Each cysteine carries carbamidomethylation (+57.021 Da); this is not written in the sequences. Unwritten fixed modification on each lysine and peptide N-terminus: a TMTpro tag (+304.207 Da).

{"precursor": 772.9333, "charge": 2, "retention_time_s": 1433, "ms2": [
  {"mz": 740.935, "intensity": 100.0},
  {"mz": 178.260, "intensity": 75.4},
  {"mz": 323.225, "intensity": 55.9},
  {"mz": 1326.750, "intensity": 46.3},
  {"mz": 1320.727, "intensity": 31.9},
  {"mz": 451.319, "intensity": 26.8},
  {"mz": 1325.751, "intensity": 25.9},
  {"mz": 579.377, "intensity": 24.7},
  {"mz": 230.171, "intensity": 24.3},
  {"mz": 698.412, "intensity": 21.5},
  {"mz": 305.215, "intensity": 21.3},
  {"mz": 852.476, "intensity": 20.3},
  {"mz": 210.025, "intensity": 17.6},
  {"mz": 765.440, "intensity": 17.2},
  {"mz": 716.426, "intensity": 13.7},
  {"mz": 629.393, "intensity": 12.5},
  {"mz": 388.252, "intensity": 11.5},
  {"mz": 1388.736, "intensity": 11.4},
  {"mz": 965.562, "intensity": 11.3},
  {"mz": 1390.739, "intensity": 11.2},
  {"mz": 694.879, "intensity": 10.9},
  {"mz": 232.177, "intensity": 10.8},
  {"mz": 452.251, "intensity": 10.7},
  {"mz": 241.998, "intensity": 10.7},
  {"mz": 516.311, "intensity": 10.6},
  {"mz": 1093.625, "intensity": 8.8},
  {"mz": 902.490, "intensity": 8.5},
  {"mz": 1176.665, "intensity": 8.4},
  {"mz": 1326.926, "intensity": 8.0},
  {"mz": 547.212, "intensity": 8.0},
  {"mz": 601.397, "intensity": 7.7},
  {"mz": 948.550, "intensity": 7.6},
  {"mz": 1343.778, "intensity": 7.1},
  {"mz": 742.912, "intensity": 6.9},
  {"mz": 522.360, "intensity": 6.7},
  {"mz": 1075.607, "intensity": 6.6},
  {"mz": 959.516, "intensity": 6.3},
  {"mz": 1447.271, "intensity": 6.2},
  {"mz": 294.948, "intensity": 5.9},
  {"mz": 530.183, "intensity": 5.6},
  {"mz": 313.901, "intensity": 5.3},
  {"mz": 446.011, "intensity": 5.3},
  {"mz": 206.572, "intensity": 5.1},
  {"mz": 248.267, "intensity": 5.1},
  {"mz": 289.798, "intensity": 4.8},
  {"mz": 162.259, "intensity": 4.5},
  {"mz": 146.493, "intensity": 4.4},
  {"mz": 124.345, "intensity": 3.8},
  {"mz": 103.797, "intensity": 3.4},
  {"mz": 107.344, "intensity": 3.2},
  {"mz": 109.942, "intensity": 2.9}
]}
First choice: M(+15.99)QLSGEGAK (prob. 99%)
Elemental formula: C53[13C]14H115N13[15N]4O21S
Calculated monoisotopic mass: 1543.8525 Da
Precursor mass error: -0.3 ppm
Backbone bonds with an ion: 7 of 8
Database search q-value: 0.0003
From protein: Mitochondrial 2-oxoglutarate/malate carrier protein (Slc25a11, Q9CR62)
Protein positions: 49-57
Taxon: Mus musculus
Measured neutral mass: 1543.852 Da
Stretches of unproven order: G5-E6
Peak assignments:
451.319,y1
522.360,y2
579.377,y3
765.440,y5
852.476,y6
965.562,y7
1093.625,y8
452.251,b1
948.550,y7-NH3
1075.607,y8-H2O
516.311,b2-CH4SO
629.393,b3-CH4SO
716.426,b4-CH4SO
902.490,b6-CH4SO
959.516,b7-CH4SO
740.935,parent-CH4SO++
305.215,tag ion

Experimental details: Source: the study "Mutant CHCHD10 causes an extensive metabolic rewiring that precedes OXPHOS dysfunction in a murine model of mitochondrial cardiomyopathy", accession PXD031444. Sample source (organism): Mus musculus. The sample: material: heart. Digestion: trypsin. Fragmentation was carried out by HCD, with Orbitrap Fusion Lumos as the instrument.